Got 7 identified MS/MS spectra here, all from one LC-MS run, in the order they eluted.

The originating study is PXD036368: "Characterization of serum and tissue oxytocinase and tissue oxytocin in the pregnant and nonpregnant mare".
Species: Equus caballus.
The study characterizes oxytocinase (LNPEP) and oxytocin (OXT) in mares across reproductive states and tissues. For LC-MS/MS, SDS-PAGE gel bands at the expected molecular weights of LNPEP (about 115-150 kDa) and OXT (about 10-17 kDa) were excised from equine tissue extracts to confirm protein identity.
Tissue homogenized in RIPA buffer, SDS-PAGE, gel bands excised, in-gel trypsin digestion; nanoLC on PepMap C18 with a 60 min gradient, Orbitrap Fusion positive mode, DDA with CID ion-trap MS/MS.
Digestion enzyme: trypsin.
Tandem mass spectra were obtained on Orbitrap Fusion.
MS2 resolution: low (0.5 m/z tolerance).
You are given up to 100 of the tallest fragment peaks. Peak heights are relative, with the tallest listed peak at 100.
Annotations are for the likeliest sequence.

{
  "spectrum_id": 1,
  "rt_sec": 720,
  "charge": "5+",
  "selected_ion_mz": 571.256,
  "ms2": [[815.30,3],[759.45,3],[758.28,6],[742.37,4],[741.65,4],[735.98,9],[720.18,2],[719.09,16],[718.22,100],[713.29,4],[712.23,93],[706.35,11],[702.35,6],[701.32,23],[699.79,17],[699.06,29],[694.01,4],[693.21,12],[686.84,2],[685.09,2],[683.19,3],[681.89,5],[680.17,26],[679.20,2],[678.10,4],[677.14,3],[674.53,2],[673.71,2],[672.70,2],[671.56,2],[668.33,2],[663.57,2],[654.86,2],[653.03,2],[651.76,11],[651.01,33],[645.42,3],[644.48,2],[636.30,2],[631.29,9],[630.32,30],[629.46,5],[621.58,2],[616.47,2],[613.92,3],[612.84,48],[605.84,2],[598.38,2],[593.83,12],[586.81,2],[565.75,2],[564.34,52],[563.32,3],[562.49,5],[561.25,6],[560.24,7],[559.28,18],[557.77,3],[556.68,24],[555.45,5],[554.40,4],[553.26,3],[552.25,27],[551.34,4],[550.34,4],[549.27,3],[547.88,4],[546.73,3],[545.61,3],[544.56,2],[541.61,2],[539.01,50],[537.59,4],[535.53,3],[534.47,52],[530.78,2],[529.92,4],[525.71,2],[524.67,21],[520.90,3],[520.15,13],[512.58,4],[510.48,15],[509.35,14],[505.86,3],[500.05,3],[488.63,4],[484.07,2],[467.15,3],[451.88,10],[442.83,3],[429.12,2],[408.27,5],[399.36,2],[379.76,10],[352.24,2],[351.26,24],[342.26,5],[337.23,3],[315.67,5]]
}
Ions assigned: 351.26 b_7++; 379.76 b_8++; 451.88 b_10++; 509.35 b_11++; 559.28 b_5; 560.24 b_5 13C; 612.84 y_18+++; 630.32 b_6; 631.29 b_6 13C; 680.17 y_20+++; 701.32 b_7; 702.35 b_7 13C; 718.22 y_22+++; 758.28 b_8; 759.45 b_8 13C
Best hit: KDEGEAAGGSDGAGDHPEPSRETGEATPK
Match probability: 98%
Explained intensity: 32%
Residues whose order the peaks leave open: K1-E5, G12-K29

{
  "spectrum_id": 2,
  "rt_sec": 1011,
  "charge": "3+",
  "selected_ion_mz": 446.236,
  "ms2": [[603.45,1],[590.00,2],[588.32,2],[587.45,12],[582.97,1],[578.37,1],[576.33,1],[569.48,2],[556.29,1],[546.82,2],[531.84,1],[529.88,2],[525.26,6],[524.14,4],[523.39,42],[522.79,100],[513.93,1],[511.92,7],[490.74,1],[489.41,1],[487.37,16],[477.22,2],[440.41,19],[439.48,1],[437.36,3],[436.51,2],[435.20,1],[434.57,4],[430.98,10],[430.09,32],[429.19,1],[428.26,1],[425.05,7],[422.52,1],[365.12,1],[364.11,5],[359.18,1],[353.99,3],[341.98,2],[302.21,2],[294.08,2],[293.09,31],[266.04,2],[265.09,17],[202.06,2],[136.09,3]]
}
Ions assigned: 265.09 a_2; 293.09 b_2; 364.11 b_3; 365.12 b_3 13C; 440.41 parent-H2O+++; 487.37 y_8++; 522.79 y_9++; 587.45 y_10++
Best hit: YEALKEPM[Oxidation]IAR
Match probability: 99%
Explained intensity: 55%
Residues whose order the peaks leave open: L4-R11

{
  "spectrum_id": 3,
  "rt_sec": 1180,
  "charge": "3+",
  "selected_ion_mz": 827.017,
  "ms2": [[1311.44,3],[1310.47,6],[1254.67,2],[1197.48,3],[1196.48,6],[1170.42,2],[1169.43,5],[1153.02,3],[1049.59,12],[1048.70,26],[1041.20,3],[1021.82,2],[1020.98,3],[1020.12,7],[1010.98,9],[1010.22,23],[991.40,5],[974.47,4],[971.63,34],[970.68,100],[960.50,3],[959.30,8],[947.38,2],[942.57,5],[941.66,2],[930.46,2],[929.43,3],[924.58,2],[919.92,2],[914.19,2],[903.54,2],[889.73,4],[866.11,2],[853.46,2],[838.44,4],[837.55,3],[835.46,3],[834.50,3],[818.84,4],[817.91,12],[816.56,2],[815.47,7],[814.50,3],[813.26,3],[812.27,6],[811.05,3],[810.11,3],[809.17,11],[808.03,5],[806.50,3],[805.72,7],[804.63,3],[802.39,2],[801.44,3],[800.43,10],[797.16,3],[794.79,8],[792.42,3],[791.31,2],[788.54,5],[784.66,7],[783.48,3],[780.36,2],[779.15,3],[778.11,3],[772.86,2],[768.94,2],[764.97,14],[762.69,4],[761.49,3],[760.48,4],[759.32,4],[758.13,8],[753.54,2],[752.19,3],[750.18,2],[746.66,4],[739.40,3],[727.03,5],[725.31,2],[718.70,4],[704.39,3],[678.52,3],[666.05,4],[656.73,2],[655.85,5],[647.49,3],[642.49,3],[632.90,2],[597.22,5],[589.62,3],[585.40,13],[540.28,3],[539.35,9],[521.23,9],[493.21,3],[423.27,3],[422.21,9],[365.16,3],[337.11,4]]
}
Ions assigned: 585.40 y_9++; 597.22 y_4; 725.31 y_5; 812.27 y_6; 813.26 y_6 13C; 959.30 y_7; 1169.43 y_9; 1170.42 y_9 13C; 1196.48 b_10; 1197.48 b_10 13C; 1310.47 b_11; 1311.44 b_11 13C
Best hit: NLKETM[Oxidation]C[Carbamidomethyl]SSENPIM[Oxidation]SQC[Carbamidomethyl]FDR
Match probability: 99%
Explained intensity: 10%
Residues whose order the peaks leave open: N1-E10, P12-I13, C17-R20

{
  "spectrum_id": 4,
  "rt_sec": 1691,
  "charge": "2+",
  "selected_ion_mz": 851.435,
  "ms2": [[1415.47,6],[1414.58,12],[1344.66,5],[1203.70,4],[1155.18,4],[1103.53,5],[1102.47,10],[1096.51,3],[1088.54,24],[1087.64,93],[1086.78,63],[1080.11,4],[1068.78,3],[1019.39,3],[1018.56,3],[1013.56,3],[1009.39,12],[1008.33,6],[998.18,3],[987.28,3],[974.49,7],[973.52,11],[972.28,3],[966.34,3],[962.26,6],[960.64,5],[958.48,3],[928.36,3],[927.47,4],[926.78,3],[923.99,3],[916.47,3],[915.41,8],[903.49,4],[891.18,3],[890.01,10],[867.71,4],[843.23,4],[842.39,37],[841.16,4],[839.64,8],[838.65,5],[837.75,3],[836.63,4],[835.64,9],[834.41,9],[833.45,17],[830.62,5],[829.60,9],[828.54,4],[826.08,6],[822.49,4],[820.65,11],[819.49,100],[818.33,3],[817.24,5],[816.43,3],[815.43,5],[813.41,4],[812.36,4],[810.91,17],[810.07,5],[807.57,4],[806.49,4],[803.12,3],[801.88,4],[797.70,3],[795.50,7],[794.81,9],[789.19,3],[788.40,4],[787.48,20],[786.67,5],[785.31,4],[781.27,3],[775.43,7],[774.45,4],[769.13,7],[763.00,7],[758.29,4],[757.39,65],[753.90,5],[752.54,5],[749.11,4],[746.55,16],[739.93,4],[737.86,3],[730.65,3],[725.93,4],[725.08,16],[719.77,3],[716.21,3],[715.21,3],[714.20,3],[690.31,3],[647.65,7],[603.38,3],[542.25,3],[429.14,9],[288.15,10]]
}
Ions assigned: 288.15 y_2; 603.38 y_5; 690.31 y_6; 746.55 y_12++; 787.48 y_7; 788.40 y_7 13C; 794.81 y_13++; 842.39 parent-H2O++; 915.41 b_7; 916.47 b_7 13C; 973.52 y_8; 974.49 y_8 13C; 1102.47 y_9; 1103.53 y_9 13C; 1344.66 y_11; 1414.58 b_12; 1415.47 b_12 13C
Best hit: LPM[Oxidation]NKEWPSSLDLR
Match probability: 90%
Explained intensity: 18%
Residues whose order the peaks leave open: N4-K5, S10-D12, L13-R14

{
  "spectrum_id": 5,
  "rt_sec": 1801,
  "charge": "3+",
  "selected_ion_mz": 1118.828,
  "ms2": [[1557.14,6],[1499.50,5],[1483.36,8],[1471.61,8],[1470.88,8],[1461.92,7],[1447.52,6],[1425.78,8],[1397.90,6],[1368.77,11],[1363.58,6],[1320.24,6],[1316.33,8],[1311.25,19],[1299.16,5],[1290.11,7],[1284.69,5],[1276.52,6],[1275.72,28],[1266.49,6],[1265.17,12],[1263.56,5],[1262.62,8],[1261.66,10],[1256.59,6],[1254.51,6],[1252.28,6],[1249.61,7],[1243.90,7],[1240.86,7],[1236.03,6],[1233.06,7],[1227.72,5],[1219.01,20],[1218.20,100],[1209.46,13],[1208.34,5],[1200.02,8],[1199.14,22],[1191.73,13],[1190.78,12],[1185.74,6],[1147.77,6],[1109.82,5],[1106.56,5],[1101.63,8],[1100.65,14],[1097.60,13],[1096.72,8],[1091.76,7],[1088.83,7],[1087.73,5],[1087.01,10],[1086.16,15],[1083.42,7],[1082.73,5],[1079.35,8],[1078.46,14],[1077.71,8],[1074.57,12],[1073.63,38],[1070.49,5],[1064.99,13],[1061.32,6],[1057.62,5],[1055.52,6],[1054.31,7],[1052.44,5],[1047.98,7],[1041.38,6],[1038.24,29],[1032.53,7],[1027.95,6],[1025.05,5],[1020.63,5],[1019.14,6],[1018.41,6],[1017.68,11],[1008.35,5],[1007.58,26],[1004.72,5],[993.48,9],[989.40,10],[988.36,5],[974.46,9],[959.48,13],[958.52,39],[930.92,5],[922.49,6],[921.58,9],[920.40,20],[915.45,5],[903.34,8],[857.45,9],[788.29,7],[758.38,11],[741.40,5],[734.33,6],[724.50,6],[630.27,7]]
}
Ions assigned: 630.27 y_7; 734.33 b_6; 741.40 y_8-NH3; 758.38 y_8; 857.45 y_9; 903.34 b_8-NH3; 920.40 b_8; 921.58 b_8 13C; 958.52 y_10; 959.48 y_10 13C; 974.46 y_18++; 989.40 a_9 or y_28+++; 1057.62 y_11; 1073.63 y_20-H2O++; 1097.60 y_12-NH3; 1199.14 b_21++; 1218.20 y_23++; 1249.61 b_22++; 1261.66 y_13; 1262.62 y_13 13C; 1275.72 y_24++; 1299.16 b_23++; 1311.25 y_25++; 1368.77 y_26++; 1425.78 y_27++; 1483.36 y_28++
Best hit: IEFDNDADPSSESKEDQWM[Oxidation]GVTVQSQGPGGK
Match probability: 99%
Explained intensity: 42%
Residues whose order the peaks leave open: I1-F3, P9-S13, K14-W18, M19-G20, S25-K31

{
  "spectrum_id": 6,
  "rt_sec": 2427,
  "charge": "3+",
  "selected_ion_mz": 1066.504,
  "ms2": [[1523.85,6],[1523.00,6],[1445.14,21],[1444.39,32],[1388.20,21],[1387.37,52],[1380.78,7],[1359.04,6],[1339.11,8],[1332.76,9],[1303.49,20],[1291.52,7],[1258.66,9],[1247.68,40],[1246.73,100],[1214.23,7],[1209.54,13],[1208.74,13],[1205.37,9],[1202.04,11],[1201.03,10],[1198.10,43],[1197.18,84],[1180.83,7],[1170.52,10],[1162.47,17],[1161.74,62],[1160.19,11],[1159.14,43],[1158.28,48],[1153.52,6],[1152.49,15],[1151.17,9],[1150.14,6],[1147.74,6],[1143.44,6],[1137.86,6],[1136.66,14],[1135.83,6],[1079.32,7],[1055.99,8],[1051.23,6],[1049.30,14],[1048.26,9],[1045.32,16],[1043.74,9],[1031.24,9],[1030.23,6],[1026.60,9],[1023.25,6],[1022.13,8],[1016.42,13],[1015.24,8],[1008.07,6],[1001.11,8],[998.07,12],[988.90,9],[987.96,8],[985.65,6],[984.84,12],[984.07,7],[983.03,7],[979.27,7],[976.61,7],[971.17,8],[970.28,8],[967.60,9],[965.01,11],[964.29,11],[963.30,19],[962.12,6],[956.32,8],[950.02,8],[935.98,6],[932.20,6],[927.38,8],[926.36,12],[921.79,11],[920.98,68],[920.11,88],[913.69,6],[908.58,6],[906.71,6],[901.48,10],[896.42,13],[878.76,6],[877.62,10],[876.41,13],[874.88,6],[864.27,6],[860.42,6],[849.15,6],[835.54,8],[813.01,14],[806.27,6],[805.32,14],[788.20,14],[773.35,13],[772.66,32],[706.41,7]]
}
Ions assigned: 706.41 b_6; 805.32 b_7; 806.27 b_7 13C; 876.41 b_8; 896.42 y_16++; 963.30 y_27+++; 1016.42 y_8; 1055.99 y_19++; 1161.74 y_21++; 1197.18 y_22++; 1246.73 y_23++; 1303.49 y_24++ or b_25-H2O++; 1387.37 y_26++; 1444.39 y_27++
Best hit: YM[Oxidation]NPAIVAPDGFDIIDM[Oxidation]TAGGQINSDQRR
Match probability: 90%
Explained intensity: 29%
Residues whose order the peaks leave open: Y1-M2, P4-I6, P9-D10, G11-D13, I14-G21, Q22-R29

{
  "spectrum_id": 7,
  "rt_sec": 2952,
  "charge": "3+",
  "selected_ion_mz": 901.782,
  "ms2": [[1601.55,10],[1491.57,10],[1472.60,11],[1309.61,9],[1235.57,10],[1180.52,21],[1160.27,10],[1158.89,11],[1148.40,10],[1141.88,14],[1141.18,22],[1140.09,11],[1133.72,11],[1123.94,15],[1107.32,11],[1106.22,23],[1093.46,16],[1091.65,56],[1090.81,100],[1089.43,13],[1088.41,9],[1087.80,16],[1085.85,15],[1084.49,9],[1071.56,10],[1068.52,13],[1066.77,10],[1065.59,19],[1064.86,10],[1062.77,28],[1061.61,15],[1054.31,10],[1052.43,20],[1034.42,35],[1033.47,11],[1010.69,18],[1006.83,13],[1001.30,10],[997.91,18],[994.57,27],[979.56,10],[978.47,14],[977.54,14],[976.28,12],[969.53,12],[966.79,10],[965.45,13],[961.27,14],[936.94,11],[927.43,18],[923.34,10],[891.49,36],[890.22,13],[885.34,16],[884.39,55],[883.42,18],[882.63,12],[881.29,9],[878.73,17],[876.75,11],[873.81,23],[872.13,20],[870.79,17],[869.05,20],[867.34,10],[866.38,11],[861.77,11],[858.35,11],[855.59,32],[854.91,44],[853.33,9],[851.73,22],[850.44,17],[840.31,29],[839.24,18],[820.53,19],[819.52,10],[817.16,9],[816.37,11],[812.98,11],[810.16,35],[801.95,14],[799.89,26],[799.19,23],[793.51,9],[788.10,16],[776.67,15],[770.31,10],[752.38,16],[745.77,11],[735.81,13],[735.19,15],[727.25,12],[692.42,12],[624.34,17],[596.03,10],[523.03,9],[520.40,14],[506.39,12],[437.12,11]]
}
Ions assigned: 520.40 y_4; 692.42 y_6; 839.24 y_7; 855.59 y_14++; 969.53 y_16++ or y_8-NH3; 1006.83 b_16++; 1034.42 y_17++; 1141.18 y_19++ or b_19++
Best hit: FFQVDENIIKPEQEFFTAPFEK
Match probability: 90%
Explained intensity: 9%
Residues whose order the peaks leave open: F1-D5, E6-I8, I9-F15, T17-A18, P19-K22